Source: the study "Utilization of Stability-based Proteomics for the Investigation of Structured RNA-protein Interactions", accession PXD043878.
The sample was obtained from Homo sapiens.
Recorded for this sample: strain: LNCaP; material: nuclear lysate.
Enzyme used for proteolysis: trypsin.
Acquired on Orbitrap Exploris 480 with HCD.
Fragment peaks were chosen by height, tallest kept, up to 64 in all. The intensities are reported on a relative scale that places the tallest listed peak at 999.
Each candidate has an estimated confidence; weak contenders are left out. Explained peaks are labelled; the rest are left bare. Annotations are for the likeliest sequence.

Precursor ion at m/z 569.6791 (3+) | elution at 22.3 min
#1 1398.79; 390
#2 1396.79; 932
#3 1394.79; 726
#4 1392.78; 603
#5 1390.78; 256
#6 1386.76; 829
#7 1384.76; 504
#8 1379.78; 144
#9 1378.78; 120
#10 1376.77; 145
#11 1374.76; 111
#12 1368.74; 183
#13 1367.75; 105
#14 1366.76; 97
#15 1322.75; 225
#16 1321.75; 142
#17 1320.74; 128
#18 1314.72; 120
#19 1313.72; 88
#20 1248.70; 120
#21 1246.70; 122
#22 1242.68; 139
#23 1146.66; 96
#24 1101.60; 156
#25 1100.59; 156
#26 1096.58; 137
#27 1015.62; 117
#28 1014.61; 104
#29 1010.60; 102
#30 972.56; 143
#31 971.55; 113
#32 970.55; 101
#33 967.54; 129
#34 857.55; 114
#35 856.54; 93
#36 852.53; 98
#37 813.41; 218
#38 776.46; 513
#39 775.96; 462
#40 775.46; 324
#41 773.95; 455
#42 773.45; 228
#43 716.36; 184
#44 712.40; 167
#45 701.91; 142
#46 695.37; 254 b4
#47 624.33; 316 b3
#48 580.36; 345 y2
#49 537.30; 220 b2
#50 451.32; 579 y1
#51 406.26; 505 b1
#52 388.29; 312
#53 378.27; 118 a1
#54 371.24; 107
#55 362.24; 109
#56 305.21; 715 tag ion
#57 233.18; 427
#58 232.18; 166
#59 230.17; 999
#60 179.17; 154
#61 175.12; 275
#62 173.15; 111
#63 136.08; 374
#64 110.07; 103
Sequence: [TMTpro]-TMSAK[TMTpro]EK[TMTpro]
Probability correct: 0.90
Close rivals: none found
Molecular formula: C56[13C]21H134N12[15N]6O21S
Calculated monoisotopic mass: 1706.0218 Da
Matched intensity: 18%
Order not fixed by the main ion series: none